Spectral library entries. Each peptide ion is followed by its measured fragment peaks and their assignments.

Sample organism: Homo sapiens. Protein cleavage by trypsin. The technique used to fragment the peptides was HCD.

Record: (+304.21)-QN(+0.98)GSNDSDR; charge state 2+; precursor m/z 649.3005
750.298 : 100 y7+, 175.119 : 68 y1+, 377.177 : 47 y3+, 865.325 : 32 y8+, 1137.456 : 31,
1136.456 : 28, 548.298 : 24 b2+, 1142.471 : 20, 227.842 : 19, 1141.469 : 17,
1140.461 : 13, 433.271 : 12 b1+, 921.419 : 11 b6+, 1135.455 : 11, 158.092 : 10 y1-NH3+,
1125.446 : 9, 1123.478 : 8 b8+, 732.287 : 7 y7-H2O+, 847.316 : 7 y8-H2O+, 1119.428 : 7,
451.282 : 6, 848.301 : 6 y8-NH3+, 273.119 : 6 y2-NH3+, 819.321 : 6, 290.145 : 5 y2+,
405.278 : 5 a1+, 733.271 : 5 y7-NH3+, 305.214 : 5 cleaved tag, 342.139 : 4, 640.786 : 4 p-NH3++,
776.278 : 4, 492.203 : 4 y4+, 158.056 : 4, 255.109 : 4, 605.322 : 4 b3+,
203.066 : 4 DS internal, 589.220 : 3 y5-NH3+, 145.061 : 3 GS internal, 391.556 : 3, 284.087 : 3,
196.071 : 3, 1119.554 : 3, 1106.442 : 3 b8-NH3+, 1122.448 : 3, 157.060 : 3,
138.055 : 3, 1118.439 : 3, 691.214 : 3, 770.016 : 3, 202.082 : 3 SN internal,
350.681 : 3, 450.861 : 2, 264.405 : 2, 720.290 : 2, 279.893 : 2,
206.334 : 2, 144.974 : 2, 806.391 : 2 b5+, 252.872 : 2, 168.091 : 2,
746.091 : 2, 729.506 : 2, 474.192 : 2 y4-H2O+, 142.079 : 2
Estimated confidence: firm

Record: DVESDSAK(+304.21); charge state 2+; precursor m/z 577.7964
187.107 : 100 a2+, 451.318 : 39 y1+, 215.102 : 30 b2+, 609.387 : 27 y3+, 522.355 : 24 y2+,
811.446 : 22 y5+, 724.414 : 15 y4+, 142.086 : 8, 344.145 : 7 b3+, 199.071 : 6 ES-H2O internal,
940.488 : 5 y6+, 203.066 : 5 SD internal, 314.098 : 5 ESD-H2O internal, 175.119 : 4, 383.119 : 4,
171.076 : 4, 169.097 : 4, 175.071 : 4 SD-CO internal, 181.060 : 4, 230.170 : 3,
793.434 : 3 y5-H2O+, 305.213 : 3 cleaved tag, 922.476 : 3 y6-H2O+, 401.129 : 3, 185.055 : 3 SD-H2O internal,
388.287 : 3, 296.087 : 3, 187.102 : 3, 272.087 : 3 SDS-H2O internal, 332.108 : 3 ESD internal,
217.081 : 3 ES internal, 189.087 : 3 ES-CO internal, 533.266 : 3, 227.838 : 3, 157.060 : 2,
173.128 : 2, 233.180 : 2, 756.420 : 2, 229.118 : 2 VE internal, 227.846 : 2,
159.076 : 2 SA internal, 301.186 : 2, 201.123 : 2 VE-CO internal, 706.404 : 2 y4-H2O+, 528.763 : 2,
326.134 : 2 b3-H2O+, 158.092 : 2, 290.098 : 2 SDS internal, 431.176 : 2 b4+, 528.802 : 2,
365.109 : 1, 170.081 : 1, 426.161 : 1, 268.092 : 1, 591.378 : 1 y3-H2O+,
256.092 : 1, 602.323 : 1, 141.102 : 1, 343.124 : 1, 254.076 : 1,
315.130 : 1
Estimated confidence: firm

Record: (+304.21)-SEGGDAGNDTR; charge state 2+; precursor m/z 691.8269
276.166 : 100 y2+, 633.293 : 53 y6+, 1222.507 : 25, 175.119 : 24 y1+, 1221.508 : 24,
750.357 : 24 b5+, 1107.483 : 22 b9+, 1228.524 : 20, 1227.524 : 17, 1226.521 : 16,
1225.518 : 12, 227.846 : 10, 227.838 : 10, 862.362 : 10 y9+, 259.140 : 9 y2-NH3+,
1220.515 : 9, 602.839 : 8, 158.092 : 8 y1-NH3+, 642.820 : 7, 232.140 : 6,
593.833 : 6, 1204.488 : 5, 521.289 : 5 b2+, 821.393 : 5 b6+, 992.458 : 4 b8+,
1153.482 : 4, 1210.502 : 4, 230.170 : 4, 488.209 : 4 y4-NH3+, 392.246 : 4 b1+,
1209.505 : 4, 358.135 : 3 DAGN internal, 1203.488 : 3, 594.327 : 3, 341.109 : 3,
585.322 : 3, 878.415 : 3 b7+, 572.823 : 3, 144.076 : 3, 635.331 : 3 b4+,
359.120 : 3 EGGD internal, 682.822 : 3 p-H2O++, 683.313 : 3 p-NH3++, 487.262 : 3, 217.081 : 3 DT internal,
185.055 : 3, 633.814 : 3, 562.256 : 3 y5+, 1192.495 : 2, 305.213 : 2 cleaved tag,
241.128 : 2, 235.119 : 2, 1208.514 : 2, 242.113 : 2, 579.322 : 2,
1109.823 : 2, 589.294 : 2, 451.318 : 2, 1168.485 : 2, 593.090 : 2,
163.324 : 2, 157.108 : 2 y1-H2O+, 195.040 : 2, 478.863 : 2
Estimated confidence: firm